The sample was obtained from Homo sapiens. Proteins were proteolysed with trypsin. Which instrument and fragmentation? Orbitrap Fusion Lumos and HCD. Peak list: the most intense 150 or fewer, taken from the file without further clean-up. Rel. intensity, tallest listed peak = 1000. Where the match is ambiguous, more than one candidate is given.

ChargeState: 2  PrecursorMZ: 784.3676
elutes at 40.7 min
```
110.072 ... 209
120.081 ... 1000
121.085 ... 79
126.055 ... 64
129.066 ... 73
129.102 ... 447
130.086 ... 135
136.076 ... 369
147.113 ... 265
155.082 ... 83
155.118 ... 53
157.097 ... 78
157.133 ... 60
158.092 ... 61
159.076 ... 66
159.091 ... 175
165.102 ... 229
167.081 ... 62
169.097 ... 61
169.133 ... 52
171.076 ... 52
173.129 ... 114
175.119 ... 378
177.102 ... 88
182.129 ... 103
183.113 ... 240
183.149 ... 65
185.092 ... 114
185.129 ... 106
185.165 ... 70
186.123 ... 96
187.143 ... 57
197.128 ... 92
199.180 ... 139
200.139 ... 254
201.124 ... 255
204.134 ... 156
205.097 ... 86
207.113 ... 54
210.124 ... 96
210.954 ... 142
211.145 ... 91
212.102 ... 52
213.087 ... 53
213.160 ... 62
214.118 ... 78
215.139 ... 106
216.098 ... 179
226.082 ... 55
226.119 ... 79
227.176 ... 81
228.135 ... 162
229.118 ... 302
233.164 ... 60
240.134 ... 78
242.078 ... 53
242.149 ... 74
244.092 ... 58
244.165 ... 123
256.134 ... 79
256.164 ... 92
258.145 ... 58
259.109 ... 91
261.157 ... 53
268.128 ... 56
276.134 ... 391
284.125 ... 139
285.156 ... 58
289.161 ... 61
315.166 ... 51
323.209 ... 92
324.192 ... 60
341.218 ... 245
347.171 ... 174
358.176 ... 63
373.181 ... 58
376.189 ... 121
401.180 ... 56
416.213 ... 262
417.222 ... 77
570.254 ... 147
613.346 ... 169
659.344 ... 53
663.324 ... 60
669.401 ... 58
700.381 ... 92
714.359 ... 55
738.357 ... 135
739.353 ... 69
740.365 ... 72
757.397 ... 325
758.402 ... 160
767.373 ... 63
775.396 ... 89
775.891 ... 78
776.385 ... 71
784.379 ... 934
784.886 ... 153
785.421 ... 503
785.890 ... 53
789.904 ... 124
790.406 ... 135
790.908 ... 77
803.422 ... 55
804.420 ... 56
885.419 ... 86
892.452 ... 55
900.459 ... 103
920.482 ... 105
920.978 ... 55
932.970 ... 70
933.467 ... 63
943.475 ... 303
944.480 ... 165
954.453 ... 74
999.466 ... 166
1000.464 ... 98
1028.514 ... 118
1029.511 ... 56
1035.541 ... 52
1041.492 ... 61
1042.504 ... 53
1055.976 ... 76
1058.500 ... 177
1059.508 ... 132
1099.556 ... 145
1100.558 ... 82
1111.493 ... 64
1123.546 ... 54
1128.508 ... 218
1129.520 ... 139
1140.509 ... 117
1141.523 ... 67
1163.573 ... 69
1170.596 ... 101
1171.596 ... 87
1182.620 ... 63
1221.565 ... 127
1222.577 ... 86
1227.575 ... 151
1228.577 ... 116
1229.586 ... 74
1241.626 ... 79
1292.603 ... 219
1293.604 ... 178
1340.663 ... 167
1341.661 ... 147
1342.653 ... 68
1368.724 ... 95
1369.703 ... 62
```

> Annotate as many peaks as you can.
175.119 y1; 289.161 y2; 417.222 y3; 613.346 y5; 700.381 y6; 757.397 y7; 943.475 y8; 1058.500 y9; 1221.565 y10; 1292.603 y11; 276.134 b2; 347.171 b3; 158.092 y1-NH3; 740.365 y7-NH3; 259.109 b2-NH3; 120.081 immonium F; 136.076 immonium Y; 159.091 immonium W; 121.085 immonium F iso1; 758.402 y7 iso1; 944.480 y8 iso1; 1059.508 y9 iso1; 1222.577 y10 iso1; 1293.604 y11 iso1

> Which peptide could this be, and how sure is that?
{"FQAYDWGSPVQNR": "very strong"}
Looks chimeric with: QVLVENFSNFTNR (2+, m/z 784.40): 228.135 b2; 341.218 b3; 738.357 y6; 885.419 y7; 999.466 y8; 1128.508 y9; 1227.575 y10; 1340.663 y11